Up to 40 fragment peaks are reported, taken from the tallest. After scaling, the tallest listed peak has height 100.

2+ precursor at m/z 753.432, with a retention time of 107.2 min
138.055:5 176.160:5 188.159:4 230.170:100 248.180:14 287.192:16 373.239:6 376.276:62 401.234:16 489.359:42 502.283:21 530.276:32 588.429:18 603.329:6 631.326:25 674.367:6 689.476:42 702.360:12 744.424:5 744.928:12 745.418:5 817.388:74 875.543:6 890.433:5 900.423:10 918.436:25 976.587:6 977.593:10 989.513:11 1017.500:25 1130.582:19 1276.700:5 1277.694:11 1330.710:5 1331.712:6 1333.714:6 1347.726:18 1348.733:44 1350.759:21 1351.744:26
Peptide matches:
  [TMT6plex]-GNETADTVLK[TMT6plex] | 0.99
Modified residues: a TMT 6/10/11-plex tag on the N-terminus and a TMT 6/10/11-plex tag on K10 | Elemental formula: C59[13C]8H114N14[15N]2O22 | Calculated monoisotopic mass: 1504.8503 Da | Explained intensity: 74% | Cleavages seen: 9 of 9 | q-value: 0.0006 | Species: Homo sapiens
Peak labels:
376.28 → y1
489.36 → y2
588.43 → y3
689.48 → y4
875.54 → y6
976.59 → y7
287.19 → b1
401.23 → b2
530.28 → b3
631.33 → b4
702.36 → b5
817.39 → b6
918.44 → b7
1017.50 → b8
1130.58 → b9
900.42 → b7-18
373.24 → a2
502.28 → a3
603.33 → a4
674.37 → a5
989.51 → a8
744.42 → precursor-18^2
230.17 → intact tag

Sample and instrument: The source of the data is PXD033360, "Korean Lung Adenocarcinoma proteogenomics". The sample comes from Homo sapiens. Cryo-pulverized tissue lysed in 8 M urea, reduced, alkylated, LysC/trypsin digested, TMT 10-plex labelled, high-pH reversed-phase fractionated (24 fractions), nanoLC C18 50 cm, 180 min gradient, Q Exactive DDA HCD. Proteolysis was carried out with trypsin. Instrument: Q Exactive; fragmentation: HCD.